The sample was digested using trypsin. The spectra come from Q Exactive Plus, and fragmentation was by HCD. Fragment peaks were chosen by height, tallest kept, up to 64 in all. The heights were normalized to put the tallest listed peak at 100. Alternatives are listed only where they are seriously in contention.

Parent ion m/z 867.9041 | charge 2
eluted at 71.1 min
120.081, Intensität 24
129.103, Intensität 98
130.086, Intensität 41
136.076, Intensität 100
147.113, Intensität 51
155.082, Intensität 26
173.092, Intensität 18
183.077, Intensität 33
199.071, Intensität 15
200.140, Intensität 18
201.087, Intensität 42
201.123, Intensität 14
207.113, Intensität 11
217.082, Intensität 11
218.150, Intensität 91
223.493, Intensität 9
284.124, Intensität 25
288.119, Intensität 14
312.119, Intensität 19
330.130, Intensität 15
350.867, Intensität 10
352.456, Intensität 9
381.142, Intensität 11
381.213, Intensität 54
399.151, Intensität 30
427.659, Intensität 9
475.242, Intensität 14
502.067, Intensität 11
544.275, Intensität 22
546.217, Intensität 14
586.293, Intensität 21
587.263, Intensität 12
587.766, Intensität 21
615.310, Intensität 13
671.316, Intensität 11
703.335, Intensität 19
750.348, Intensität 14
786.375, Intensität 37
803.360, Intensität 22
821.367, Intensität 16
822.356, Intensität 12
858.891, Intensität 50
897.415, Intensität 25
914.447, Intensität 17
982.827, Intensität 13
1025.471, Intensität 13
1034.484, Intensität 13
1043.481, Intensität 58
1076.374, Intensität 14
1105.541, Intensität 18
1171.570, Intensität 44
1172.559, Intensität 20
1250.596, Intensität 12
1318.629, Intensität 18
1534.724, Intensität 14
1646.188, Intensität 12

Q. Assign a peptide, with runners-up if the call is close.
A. EAESFKEQGNAYYAK
ID confidence: 99%

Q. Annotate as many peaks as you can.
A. 136.076 imm Y; 129.103 y1-H2O; 218.150 y2; 1043.481 y9; 381.213 y3; 147.113 y1; 858.891 parent-H2O++; 1171.570 y10; 201.087 b2; 130.086 y1-NH3; 786.375 y7; 183.077 b2-H2O; 399.151 b4-H2O; 897.415 y8-NH3; 120.081 imm F; 803.360 b7-H2O; 544.275 y4; 586.293 y10++; 703.335 y12++; 312.119 b3-H2O; 173.092 a2; 1318.629 y11; 200.140 y2-H2O; 914.447 y8; 821.367 b7; 330.130 b3; 199.071 internal-ES-H2O; 288.119 internal-AES; 546.217 b5-H2O; 201.123 y2-NH3; 1534.724 y13; 1025.471 y9-H2O; 615.310 y5; 587.263 b11-H2O++; 217.082 internal-ES

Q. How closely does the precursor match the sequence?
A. Error +2.3 ppm vs. calculated m/z 867.9021.

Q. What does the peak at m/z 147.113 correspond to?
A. The ion observed at m/z 147.113 is y1. It represents the last residue (K), charge 1+.

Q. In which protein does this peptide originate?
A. DnaJ homolog subfamily C member 7 (Dnajc7, Q9QYI3), residues 27 to 41.